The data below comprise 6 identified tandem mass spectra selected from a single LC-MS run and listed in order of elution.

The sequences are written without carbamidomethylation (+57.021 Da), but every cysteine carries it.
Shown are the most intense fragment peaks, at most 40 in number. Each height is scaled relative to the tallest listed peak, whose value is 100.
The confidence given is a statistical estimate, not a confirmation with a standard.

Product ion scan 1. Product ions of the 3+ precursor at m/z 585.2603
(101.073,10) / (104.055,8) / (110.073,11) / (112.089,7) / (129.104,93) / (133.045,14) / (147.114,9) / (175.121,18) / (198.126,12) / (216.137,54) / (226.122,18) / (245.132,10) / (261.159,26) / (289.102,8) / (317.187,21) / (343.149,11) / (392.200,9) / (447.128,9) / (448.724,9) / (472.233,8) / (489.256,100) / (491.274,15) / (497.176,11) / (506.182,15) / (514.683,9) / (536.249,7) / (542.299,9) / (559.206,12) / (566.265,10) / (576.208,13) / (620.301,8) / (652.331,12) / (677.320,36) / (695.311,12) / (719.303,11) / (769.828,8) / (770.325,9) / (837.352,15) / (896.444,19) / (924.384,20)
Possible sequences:
1) SKTPQCQSCGMPMNK (highly likely)
Elemental formula: C68H116N22O24S4 | Explained intensity: 74% | Residues the ladder does not order: S1-K2, P4-Q5, C6-Q7
Fragment matches: imm Q = 101.073; imm M = 104.055; y1-H2O+ = 129.104; imm C(cam) = 133.045; y1+ = 147.114; b2-H2O+ = 198.126; b2+ = 216.137; PQ internal = 226.122; y4++ = 245.132; y2+ = 261.159; QC internal = 289.102; b3+ = 317.187; PMN internal = 343.149; y3+ = 392.200; y4-NH3+ = 472.233; y4+ = 489.256; b5+ = 542.299; y5+ = 620.301; y6+ = 677.320; y12++ = 719.303; y13++ = 769.828; y13++ 13C = 770.325; y7+ = 837.352; y8+ = 924.384

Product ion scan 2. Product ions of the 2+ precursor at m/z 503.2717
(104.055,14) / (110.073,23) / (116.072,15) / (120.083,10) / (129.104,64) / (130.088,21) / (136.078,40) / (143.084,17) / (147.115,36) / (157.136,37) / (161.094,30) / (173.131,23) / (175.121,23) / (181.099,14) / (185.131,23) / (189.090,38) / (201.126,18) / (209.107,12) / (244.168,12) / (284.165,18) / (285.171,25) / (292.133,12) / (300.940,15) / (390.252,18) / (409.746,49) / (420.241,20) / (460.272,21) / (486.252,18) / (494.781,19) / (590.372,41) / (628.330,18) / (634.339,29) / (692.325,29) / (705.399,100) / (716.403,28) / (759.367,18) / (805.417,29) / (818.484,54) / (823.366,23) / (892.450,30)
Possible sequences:
1) LSSNDTQLK (highly likely)
Elemental formula: C41H72N12O17 | Explained intensity: 14% | Residues the ladder does not order: S3-L8
Fragment matches: y1-NH3+ = 130.088; y1+ = 147.115; a2+ = 173.131; b2+ = 201.126; y7+ = 805.417; y8+ = 892.450

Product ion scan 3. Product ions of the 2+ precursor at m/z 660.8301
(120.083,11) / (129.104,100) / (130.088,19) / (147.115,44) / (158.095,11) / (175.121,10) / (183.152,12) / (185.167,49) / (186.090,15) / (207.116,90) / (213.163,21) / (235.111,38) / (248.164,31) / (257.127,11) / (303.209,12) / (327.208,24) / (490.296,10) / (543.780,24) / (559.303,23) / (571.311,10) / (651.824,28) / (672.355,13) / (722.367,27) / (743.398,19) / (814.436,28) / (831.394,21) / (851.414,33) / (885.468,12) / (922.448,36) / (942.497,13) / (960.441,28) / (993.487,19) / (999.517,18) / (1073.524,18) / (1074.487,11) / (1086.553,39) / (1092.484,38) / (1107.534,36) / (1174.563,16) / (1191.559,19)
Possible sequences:
1) SFSGGAAATHMGVK (almost certain)
Elemental formula: C56H89N17O18S | Explained intensity: 52% | Residues the ladder does not order: S1-F2, H10-M11, G12-V13
Fragment matches: imm F = 120.083; y1-H2O+ = 129.104; y1-NH3+ = 130.088; y1+ = 147.115; GGA internal = 186.090; a2+ = 207.116; b2+ = 235.111; GGAA internal = 257.127; y3+ = 303.209; y12++ = 543.780; y5+ = 571.311; prec-H2O++ = 651.824; y6+ = 672.355; y7+ = 743.398; y8+ = 814.436; y9+ = 885.468; y10+ = 942.497; y11+ = 999.517; y12+ = 1086.553
Further peaks fit a co-eluting peptide: TRDLTEDELTK (2+, m/z 660.85): y2+ = 248.164; y4+ = 490.296; b7+ = 831.394; b8+ = 960.441; b9+ = 1073.524

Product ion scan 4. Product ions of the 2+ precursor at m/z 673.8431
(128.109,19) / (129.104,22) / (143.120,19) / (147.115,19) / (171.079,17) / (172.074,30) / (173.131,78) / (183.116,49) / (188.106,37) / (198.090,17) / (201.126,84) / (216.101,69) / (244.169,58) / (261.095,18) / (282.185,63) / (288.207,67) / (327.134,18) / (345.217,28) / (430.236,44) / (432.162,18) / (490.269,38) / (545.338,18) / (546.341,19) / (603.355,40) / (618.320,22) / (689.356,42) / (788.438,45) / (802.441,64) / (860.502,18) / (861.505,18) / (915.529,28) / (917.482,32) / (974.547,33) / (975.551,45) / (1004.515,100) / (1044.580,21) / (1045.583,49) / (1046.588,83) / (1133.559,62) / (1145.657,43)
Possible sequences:
1) GNMEIIASTPGEK (almost certain)
Elemental formula: C56H95N15O21S | Explained intensity: 19% | Residues the ladder does not order: G1-N2, S8-T9, P10-E12
Fragment matches: y1-H2O+ = 129.104; y1+ = 147.115; b2+ = 172.074; y4+ = 430.236; b4+ = 432.162; y6+ = 618.320; y7+ = 689.356; y8+ = 802.441; y9+ = 915.529; y10+ = 1044.580
Further peaks fit a co-eluting peptide: NTESENALSDLR (2+, m/z 674.83): b2+ = 216.101; y2+ = 288.207; y4+ = 490.269; y5+ = 603.355; y7+ = 788.438; y8+ = 917.482; y9+ = 1004.515; y10+ = 1133.559

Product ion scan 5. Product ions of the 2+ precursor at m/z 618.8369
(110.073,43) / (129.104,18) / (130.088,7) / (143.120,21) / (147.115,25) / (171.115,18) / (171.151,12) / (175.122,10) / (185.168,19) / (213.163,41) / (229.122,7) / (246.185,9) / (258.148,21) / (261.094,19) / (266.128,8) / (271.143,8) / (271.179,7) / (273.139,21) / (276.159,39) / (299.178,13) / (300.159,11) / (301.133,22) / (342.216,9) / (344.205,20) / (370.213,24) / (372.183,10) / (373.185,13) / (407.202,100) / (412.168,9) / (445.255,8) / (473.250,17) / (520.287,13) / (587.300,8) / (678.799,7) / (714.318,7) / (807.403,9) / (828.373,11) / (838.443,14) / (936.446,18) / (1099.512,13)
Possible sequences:
1) GLEVYDDLGKK (highly likely)
Elemental formula: C55H89N13O19 | Explained intensity: 14% | Residues the ladder does not order: G1-L2, Y5-K10
Fragment matches: y1-NH3+ = 130.088; a2+ = 143.120; y1+ = 147.115; b2+ = 171.115; b3+ = 300.159; y7+ = 838.443

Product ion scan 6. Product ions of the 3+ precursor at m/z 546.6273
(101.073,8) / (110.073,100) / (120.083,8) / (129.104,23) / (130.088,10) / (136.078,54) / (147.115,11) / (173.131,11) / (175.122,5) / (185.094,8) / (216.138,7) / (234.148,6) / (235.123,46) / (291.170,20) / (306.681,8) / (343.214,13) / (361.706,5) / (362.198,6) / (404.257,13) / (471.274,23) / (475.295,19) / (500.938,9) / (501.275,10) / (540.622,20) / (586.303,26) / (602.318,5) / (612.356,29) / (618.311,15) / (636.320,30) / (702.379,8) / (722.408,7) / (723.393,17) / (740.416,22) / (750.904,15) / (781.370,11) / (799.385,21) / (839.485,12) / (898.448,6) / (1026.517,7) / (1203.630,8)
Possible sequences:
1) HPSISNYVQHAIGSK (almost certain)
Elemental formula: C72H112N22O22 | Explained intensity: 87% | Residues the ladder does not order: S3-I4, S5-N6
Fragment matches: imm Q = 101.073; imm H = 110.073; y1-H2O+ = 129.104; y1-NH3+ = 130.088; imm Y = 136.078; y1+ = 147.115; PS internal = 185.094; y2-H2O+ = 216.138; y2+ = 234.148; b2+ = 235.123; y3+ = 291.170; y6++ = 306.681; y7-H2O++ = 361.706; y7-NH3++ = 362.198; y4+ = 404.257; y5+ = 475.295; y14+++ = 500.938; y14+++ 13C = 501.275; prec-H2O+++ = 540.622; y11++ = 602.318; y6+ = 612.356; b6-H2O+ = 618.311; b6+ = 636.320; y13++ = 702.379; y7-H2O+ = 722.408; y7-NH3+ = 723.393; y7+ = 740.416; y14++ = 750.904; b7-H2O+ = 781.370; b7+ = 799.385; y8+ = 839.485; b8+ = 898.448; b9+ = 1026.517; y11+ = 1203.630

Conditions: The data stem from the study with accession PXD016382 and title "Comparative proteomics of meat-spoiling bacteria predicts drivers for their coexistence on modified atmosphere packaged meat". The sample: material: bacterial cells; medium: meat simulation medium; time: exponential growth phase. Digestion enzyme: trypsin. The mass spectrometer used was Q Exactive HF-X, with HCD as the fragmentation method.